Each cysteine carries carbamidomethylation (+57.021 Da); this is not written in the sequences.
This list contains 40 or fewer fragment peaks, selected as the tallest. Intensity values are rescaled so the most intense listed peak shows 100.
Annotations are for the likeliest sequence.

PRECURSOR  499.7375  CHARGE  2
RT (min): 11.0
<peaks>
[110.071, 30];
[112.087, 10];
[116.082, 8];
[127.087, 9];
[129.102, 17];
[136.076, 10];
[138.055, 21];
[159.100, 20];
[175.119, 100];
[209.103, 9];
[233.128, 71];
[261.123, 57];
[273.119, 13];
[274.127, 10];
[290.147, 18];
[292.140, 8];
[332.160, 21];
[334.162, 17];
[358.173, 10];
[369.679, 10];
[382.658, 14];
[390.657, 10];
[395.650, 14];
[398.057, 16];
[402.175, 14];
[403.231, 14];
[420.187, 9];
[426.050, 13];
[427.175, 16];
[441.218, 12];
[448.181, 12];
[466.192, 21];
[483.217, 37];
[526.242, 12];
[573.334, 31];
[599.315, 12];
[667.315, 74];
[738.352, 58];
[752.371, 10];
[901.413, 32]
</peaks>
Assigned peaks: y1 = 175.119 | y3 = 441.218 | y5 = 667.315 | y5^2+ = 334.162 | y6 = 738.352 | y6^2+ = 369.679 | y7 = 901.413 | b2 = 261.123 | b3 = 332.160 | a2 = 233.128 | immonium H = 110.071 | immonium R-17 = 112.087 | immonium Y = 136.076
Peptide candidates:
  PYAPEHER | near certain
Modified residues: none
Monoisotopic mass: 997.4617 Da
Mass error: -1.3 ppm
Intensity explained: 56%
Cleavages seen: 5 of 7
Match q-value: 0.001
Neutral mass: 997.460 Da
Order not fixed by the main ion series: P4-E5, H6-E7

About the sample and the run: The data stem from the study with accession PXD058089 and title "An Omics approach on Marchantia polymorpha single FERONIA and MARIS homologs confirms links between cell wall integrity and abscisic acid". The sample analysed here came from Marchantia polymorpha. Recorded for this sample: run type: fraction series; material: thallus with rhizoids; pooled conditions: Tak-1, Tak-2, Mpfer-1, Mpmri-1; extract: strong cation exchange fractionation; fraction: SCX fraction 8. Proteins were cut into peptides with trypsin. Setup: Q Exactive Plus, HCD.